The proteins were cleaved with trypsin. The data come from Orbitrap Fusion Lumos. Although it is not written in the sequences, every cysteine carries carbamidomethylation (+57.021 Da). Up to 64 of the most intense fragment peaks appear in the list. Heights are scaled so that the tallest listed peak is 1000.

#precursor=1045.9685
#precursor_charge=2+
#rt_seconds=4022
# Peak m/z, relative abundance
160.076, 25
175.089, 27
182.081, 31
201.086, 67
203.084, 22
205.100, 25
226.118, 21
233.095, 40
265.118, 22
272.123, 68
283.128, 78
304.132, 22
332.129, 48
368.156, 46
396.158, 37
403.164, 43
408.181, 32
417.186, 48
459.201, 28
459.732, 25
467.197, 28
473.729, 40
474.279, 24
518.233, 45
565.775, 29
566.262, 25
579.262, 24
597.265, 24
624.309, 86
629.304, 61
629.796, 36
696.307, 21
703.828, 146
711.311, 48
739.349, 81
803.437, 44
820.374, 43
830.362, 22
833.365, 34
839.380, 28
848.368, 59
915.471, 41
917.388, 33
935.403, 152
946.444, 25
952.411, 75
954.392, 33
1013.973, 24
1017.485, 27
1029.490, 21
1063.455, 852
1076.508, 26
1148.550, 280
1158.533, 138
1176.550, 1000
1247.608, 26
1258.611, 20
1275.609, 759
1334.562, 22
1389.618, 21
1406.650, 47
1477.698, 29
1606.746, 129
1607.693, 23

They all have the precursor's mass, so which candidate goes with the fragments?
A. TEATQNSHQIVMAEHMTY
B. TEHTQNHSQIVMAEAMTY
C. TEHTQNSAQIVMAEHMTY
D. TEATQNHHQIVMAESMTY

B, i.e. TEHTQNHSQIVMAEAMTY.

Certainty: 99%
Peak labels:
m/z 1176.55: b10
m/z 1063.46: b9
m/z 1275.61: b11
m/z 1148.55: a10
m/z 935.40: b8
m/z 703.83: b12^2
m/z 1158.53: b10-18
m/z 1606.75: b14
m/z 739.35: b13^2
m/z 283.13: y2
m/z 272.12: internal AEA
m/z 201.09: internal AE
m/z 629.30: b11-18^2
m/z 848.37: b7
m/z 332.13: internal MAE
m/z 711.31: b6
m/z 1406.65: b12
m/z 368.16: b3
m/z 403.16: internal MAEA
m/z 820.37: a7
m/z 233.10: internal MT
m/z 396.16: y3-18
m/z 629.80: b11-17^2
m/z 917.39: b8-18
m/z 182.08: y1
m/z 1477.70: b13
m/z 839.38: b15^2
m/z 467.20: y4-18
m/z 175.09: internal MA-28
m/z 1247.61: a11
m/z 205.10: internal MT-28
m/z 946.44: b17-18^2
m/z 579.26: b5-18
m/z 597.27: b5
m/z 304.13: internal AMT
m/z 203.08: internal MA
m/z 830.36: b7-18
m/z 265.12: y2-18
m/z 1389.62: b12-17